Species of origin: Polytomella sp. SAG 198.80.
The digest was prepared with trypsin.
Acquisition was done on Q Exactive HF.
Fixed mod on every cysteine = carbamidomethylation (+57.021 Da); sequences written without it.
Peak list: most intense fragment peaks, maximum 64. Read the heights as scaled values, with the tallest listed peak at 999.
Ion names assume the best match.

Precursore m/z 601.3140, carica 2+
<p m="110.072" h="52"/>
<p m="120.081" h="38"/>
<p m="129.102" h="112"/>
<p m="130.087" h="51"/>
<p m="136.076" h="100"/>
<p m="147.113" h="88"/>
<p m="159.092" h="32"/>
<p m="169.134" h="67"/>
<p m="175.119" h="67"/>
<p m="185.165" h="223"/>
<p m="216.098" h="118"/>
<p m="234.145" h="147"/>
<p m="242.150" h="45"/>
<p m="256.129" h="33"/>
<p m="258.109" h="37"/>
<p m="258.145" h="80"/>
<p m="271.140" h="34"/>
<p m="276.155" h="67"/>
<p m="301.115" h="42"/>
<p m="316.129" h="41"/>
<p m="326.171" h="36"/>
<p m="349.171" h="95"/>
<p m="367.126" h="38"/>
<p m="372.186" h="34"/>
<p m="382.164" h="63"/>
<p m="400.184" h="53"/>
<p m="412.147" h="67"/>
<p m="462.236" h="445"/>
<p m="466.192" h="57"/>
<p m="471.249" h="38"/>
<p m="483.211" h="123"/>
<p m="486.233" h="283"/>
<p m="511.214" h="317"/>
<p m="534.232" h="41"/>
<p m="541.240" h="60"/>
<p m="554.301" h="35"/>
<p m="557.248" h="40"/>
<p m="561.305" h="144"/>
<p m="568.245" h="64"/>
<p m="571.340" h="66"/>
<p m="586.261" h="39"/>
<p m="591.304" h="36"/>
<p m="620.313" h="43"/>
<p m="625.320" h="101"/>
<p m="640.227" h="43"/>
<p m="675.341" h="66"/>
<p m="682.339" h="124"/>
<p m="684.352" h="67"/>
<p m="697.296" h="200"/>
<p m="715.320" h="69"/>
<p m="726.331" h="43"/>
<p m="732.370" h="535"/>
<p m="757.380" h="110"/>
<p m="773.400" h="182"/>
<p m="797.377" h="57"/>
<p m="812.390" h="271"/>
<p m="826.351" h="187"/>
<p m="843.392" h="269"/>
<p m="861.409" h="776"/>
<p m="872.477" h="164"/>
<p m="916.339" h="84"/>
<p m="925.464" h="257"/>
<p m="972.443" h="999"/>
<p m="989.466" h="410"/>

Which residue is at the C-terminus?
Lysine [K].

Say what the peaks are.
147.113	y1 +K
276.155	y2 +E
462.236	y3 +W
561.305	y4 +V
675.341	y5 +N
732.370	y6 +G
861.409	y7 +E
989.466	y8 +Q
129.102	y1-H2O
130.087	y1-NH3
258.145	y2-H2O
843.392	y7-H2O
972.443	y8-NH3
486.233	y8-H2O 2+
185.165	a2
242.150	LQ internal
258.109	QE internal
271.140	GNV internal
301.115	EGN internal
316.129	WE internal
400.184	EGNV internal
159.092	immonium W

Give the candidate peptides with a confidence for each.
{"VLQEGNVWEK": "99%"}

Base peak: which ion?
The ion y8-NH3 accounts for m/z 972.443: the last 8 residues (QEGNVWEK), charge 1+ after loss of ammonia.

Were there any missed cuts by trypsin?
No site was missed.